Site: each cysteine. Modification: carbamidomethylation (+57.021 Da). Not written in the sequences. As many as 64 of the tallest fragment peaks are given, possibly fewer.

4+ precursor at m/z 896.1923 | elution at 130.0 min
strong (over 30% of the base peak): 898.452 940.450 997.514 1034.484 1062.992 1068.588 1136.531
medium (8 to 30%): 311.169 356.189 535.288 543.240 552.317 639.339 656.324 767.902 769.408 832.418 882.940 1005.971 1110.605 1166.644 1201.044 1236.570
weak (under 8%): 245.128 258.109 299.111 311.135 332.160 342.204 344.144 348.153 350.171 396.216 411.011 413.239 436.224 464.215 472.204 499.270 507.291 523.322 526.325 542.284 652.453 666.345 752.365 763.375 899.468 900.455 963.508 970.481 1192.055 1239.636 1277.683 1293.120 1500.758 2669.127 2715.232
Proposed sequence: DVEQALLEVIAEFGGMDTEAADEFLSELRVER
P(correct): 0.99
Molecular formula: C155H245N39O56S
Calculated mass: 3580.7243 Da
Bonds covered: 18 of 31
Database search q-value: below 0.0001
Protein's organism: Escherichia coli
Residues the ladder does not order: D1-E3, A20-D22, E23-R32
Ions assigned:
  1277.683 y10
  639.339 y10++
  767.902 y13++
  832.418 y14++
  882.940 y15++
  940.450 y16++
  1005.971 y17++
  1034.484 y18++
  1062.992 y19++
  1136.531 y20++
  1201.044 y21++
  1236.570 y22++
  1293.120 y23++
  344.144 b3
  472.204 b4
  543.240 b5
  656.324 b6
  769.408 b7
  898.452 b8
  997.514 b9
  1110.605 b10
  1192.055 y21-H2O++
  258.109 internal EQ
  342.204 internal LEV
  348.153 internal AEF
  413.239 internal EVIA

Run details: Material from Escherichia coli was analysed. Recorded for this sample: strain: K-12; material: cell pellet; medium: M9 minimal medium with glucose. Digestion enzyme: trypsin. Fragmentation by HCD; spectra measured on Q Exactive Plus.